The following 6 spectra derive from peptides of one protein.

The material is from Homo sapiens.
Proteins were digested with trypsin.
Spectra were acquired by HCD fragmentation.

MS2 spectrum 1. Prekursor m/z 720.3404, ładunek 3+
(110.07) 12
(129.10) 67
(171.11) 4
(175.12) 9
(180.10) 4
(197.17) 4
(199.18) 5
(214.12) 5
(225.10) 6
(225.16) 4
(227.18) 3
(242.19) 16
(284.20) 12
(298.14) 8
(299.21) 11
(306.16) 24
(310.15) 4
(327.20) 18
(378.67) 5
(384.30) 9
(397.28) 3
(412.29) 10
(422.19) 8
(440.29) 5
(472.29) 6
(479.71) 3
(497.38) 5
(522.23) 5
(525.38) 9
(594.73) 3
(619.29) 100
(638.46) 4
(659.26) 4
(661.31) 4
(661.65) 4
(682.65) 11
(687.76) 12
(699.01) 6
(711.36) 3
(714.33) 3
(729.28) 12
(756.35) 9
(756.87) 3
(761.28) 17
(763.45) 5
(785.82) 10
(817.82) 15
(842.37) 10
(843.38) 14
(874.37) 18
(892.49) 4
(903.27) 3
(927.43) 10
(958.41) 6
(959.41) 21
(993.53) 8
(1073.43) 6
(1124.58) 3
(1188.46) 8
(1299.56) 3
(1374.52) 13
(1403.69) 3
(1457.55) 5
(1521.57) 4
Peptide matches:
1) LKGIIIM(ox)GEDDDSHPSEMR | 99%
Peaks accounted for: 619.29 y5, 306.16 y2, 959.41 y17++, 874.37 y15++, 761.28 y13++, 242.19 b2, 817.82 y14++, 843.38 y7, 1374.52 y12, 729.28 y13-CH4SO++, 687.76 y12++, 284.20 internal GII, 110.07 immonium H, 682.65 y18+++, 299.21 b3, 412.29 b4, 927.43 b17++, 842.37 y15-CH4SO++, 785.82 y14-CH4SO++, 756.35 y6, 384.30 a4, 175.12 y1, 525.38 b5, 422.19 y7++, 1188.46 y10, 699.01 prec-CH4SO+++, 958.41 y8, 225.10 internal SH, 1073.43 y9, 522.23 y4, 1457.55 y13-CH4SO, 497.38 a5, 199.18 internal II-CO, 378.67 y6++, 638.46 b6, 1521.57 y13, 171.11 internal GI, 310.15 y5++, 659.26 y11++, 225.16 b2-NH3, 479.71 y8++, 714.33 prec-H2O+++, 397.28 internal GIII, 227.18 internal II, 594.73 y10++

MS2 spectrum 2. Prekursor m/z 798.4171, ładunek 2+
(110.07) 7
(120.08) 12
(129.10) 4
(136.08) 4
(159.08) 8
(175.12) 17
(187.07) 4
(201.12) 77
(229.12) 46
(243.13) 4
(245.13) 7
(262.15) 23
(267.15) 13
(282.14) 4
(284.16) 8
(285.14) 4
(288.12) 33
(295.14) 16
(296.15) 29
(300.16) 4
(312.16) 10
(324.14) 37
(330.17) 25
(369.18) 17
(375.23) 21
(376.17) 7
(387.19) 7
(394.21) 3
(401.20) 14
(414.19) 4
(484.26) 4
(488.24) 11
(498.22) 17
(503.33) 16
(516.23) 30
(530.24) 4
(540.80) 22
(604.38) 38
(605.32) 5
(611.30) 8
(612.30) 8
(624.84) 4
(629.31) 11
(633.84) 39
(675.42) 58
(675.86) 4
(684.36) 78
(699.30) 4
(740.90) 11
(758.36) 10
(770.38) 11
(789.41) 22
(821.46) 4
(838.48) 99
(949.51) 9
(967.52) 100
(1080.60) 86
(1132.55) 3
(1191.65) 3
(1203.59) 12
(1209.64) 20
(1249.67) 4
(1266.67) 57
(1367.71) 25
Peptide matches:
1) DLTGELEYATKISR | 99%
Peaks accounted for: 967.52 y8, 838.48 y7, 1080.60 y9, 684.36 y12++, 201.12 a2, 1266.67 y11, 229.12 b2, 633.84 y11++, 604.38 y5, 288.12 internal TGE, 516.23 b5, 1367.71 y12, 330.17 b3, 262.15 y2, 789.41 prec-H2O++, 540.80 y9++, 375.23 y3, 1209.64 y10, 175.12 y1, 498.22 b5-H2O, 369.18 b4-H2O, 503.33 y4, 401.20 internal LTGE, 1203.59 b11-H2O, 488.24 a5, 629.31 b6, 740.90 y13++, 312.16 b3-H2O, 758.36 b7, 949.51 y8-H2O, 159.08 internal TG, 611.30 b11++, 387.19 b4, 245.13 y2-NH3, 243.13 internal EL, 187.07 internal GE, 300.16 internal GEL, 821.46 y7-NH3, 624.84 y11-H2O++, 282.14 internal GEL-H2O, 484.26 y8++, 136.08 immonium Y

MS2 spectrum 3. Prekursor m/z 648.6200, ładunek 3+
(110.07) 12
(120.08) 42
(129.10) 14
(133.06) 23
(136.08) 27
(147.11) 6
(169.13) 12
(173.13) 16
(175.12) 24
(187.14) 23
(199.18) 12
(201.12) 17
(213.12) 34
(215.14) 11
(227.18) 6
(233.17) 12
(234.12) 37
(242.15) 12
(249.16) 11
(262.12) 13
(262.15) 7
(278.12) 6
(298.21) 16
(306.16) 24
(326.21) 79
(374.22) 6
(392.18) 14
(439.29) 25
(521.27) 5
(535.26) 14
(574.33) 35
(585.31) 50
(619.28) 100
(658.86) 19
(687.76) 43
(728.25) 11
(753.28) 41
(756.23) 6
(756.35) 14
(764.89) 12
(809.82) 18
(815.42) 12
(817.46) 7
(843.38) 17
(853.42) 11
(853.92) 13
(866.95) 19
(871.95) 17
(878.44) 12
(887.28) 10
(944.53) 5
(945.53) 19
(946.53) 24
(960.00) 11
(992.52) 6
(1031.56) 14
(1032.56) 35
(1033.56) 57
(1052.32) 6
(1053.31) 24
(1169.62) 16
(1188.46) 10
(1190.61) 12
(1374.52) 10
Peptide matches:
1) (ac)-GIIIMGEDDDSHPSEMR | 99%
Peaks accounted for: 619.28 y5, 326.21 b3, 687.76 y12++, 753.28 y13++, 213.12 b2, 439.29 b4, 306.16 y2, 175.12 y1, 809.82 y14++, 843.38 y7, 298.21 a3, 756.35 y6, 110.07 immonium H, 853.42 b8-H2O, 1374.52 y12, 1188.46 y10

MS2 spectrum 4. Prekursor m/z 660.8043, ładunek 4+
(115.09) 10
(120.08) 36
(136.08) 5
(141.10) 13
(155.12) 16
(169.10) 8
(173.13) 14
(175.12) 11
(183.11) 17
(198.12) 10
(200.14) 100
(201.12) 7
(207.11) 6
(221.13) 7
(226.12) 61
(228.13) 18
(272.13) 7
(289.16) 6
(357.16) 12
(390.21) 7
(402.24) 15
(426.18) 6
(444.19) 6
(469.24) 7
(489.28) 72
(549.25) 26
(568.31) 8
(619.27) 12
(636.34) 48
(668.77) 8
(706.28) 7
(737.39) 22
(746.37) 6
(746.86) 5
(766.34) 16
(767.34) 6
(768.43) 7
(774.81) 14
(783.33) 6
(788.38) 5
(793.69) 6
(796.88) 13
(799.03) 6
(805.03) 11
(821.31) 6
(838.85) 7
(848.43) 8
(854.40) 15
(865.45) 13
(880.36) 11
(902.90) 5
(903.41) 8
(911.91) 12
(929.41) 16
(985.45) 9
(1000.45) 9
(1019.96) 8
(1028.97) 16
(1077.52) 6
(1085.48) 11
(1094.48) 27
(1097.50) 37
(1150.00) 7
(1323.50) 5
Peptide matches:
1) NIPQMSFDDTEREPDQTFSLNR | 99%
Peaks accounted for: 200.14 a2, 489.28 y4, 226.12 internal PQ, 636.34 y5, 120.08 immonium F, 1094.48 y18++, 737.39 y6, 228.13 b2, 183.11 internal SL-H2O, 1028.97 y17++, 854.40 y14++, 402.24 y3, 173.13 internal SL-CO, 796.88 y13++, 865.45 y7, 357.16 internal PQM, 911.91 y15++, 1085.48 y18-H2O++, 805.03 y20+++, 175.12 y1, 198.12 internal PQ-CO, 985.45 y16++, 903.41 y15-H2O++ M+1, 848.43 y7-NH3, 1019.96 y17-H2O++, 1150.00 y19-NH3++, 706.28 internal PQMSFD, 272.13 y2-NH3, 201.12 internal SL, 444.19 internal PQMS, 289.16 y2, 1077.52 y9, 746.37 y12++, 788.38 y13-NH3++, 902.90 y15-H2O++

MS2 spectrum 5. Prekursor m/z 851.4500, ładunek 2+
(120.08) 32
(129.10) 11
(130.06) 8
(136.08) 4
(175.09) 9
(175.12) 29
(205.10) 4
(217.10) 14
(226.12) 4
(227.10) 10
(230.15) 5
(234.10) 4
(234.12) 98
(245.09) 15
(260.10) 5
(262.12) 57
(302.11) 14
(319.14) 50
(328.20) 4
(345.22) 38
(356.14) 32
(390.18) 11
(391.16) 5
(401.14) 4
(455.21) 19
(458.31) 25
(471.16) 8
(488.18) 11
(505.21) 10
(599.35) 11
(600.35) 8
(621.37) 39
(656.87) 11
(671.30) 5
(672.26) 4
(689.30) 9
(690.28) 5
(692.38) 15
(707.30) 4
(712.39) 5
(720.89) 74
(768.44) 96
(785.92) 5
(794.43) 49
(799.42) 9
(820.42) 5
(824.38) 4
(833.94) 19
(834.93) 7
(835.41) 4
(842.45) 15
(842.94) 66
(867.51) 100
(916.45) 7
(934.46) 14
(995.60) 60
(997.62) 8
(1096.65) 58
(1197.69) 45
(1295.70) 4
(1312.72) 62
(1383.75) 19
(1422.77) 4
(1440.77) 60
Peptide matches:
1) NFGADTTKVFYIGLR | 99%
Peaks accounted for: 867.51 y7, 234.12 a2, 768.44 y6, 720.89 y13++, 842.94 prec-NH3++, 1312.72 y11, 1440.77 y13, 995.60 y8, 1096.65 y9, 262.12 b2, 319.14 b3, 794.43 y14++, 1197.69 y10, 621.37 y5, 345.22 y3, 120.08 immonium F, 175.12 y1, 458.31 y4, 1383.75 y12, 245.09 b2-NH3, 692.38 y12++, 934.46 b9, 302.11 b3-NH3, 656.87 y11++, 488.18 b5-NH3, 390.18 b4, 599.35 y10++, 505.21 b5, 916.45 b9-H2O, 391.16 internal FGAD, 230.15 internal TK, 690.28 b7-NH3, 707.30 b7, 1295.70 y11-NH3, 136.08 immonium Y, 328.20 y3-NH3, 205.10 internal FG, 1422.77 y13-H2O

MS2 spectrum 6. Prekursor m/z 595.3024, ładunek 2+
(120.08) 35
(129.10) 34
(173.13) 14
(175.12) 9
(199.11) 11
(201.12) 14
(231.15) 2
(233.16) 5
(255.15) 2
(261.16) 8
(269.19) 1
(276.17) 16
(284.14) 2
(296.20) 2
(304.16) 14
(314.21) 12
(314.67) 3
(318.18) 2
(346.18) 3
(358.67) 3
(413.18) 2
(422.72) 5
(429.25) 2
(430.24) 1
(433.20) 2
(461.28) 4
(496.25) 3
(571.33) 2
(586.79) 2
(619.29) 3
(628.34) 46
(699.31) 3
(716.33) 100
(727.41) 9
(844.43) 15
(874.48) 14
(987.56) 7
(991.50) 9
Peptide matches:
1) (ac)-GVFKPWEER | 99%
Peaks accounted for: 716.33 y5, 120.08 immonium F, 276.17 internal FK, 844.43 y6, 304.16 y2, 199.11 b2, 991.50 y7, 175.12 y1, 422.72 y6++, 699.31 y5-NH3, 619.29 y4, 358.67 y5++, 496.25 y7++, 346.18 b3, 284.14 internal PW, 413.18 internal PWE, 318.18 a3, 433.20 y3, 571.33 b5, 586.79 prec-NH3++

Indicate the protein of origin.
PITH domain-containing protein 1 (PITHD1, Q9GZP4).

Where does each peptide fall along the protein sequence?
GVFKPWEER (53-61), LKGIIIMGEDDDSHPSEMR (88-106), GIIIMGEDDDSHPSEMR (90-106), NIPQMSFDDTEREPDQTFSLNR (110-131), DLTGELEYATKISR (132-145), NFGADTTKVFYIGLR (159-173).

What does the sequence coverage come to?
The sequence coverage is 79 of 211 residues, equal to 37%.